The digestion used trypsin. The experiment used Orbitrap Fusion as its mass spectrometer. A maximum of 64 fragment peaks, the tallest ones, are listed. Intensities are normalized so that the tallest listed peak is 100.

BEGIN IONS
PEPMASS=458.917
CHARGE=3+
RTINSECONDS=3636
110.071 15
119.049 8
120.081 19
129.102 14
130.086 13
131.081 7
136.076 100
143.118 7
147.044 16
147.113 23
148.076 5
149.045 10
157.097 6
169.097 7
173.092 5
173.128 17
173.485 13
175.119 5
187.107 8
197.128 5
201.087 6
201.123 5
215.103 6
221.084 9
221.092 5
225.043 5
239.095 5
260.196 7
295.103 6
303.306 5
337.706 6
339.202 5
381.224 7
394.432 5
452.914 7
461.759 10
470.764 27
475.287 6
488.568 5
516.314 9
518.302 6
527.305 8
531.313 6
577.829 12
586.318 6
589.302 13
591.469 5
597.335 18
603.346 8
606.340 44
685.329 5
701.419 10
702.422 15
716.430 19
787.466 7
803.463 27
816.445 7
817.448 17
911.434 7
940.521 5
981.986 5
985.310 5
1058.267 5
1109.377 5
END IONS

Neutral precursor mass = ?
A neutral mass of 1373.729 Da follows from (m/z − 1.00728) × 3.

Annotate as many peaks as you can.
147.11 y1
260.20 y2
475.29 y4
603.35 y5
716.43 y6
803.46 y7
940.52 y8
470.76 y8²⁺
527.31 y9²⁺
577.83 y10²⁺
606.34 y11²⁺
221.09 b2
129.10 y1-H2O
130.09 y1-NH3
586.32 y5-NH3
461.76 y8-H2O²⁺
518.30 y9-H2O²⁺
597.34 y11-H2O²⁺
452.91 parent-H2O³⁺
173.13 internal SL-CO
201.12 internal SL
110.07 immonium H
136.08 immonium Y

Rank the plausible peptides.
1. YGTLHSLQQSLK: firm

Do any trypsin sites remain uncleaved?
The peptide contains none.

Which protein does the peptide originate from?
Clp R domain-containing protein (CHLRE_02g090850v5, A0A2K3E193), residues 603 to 614.

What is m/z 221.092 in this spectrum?
m/z 221.092 is b2: the first 2 residues (YG), charge 1+.

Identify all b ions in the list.
b2.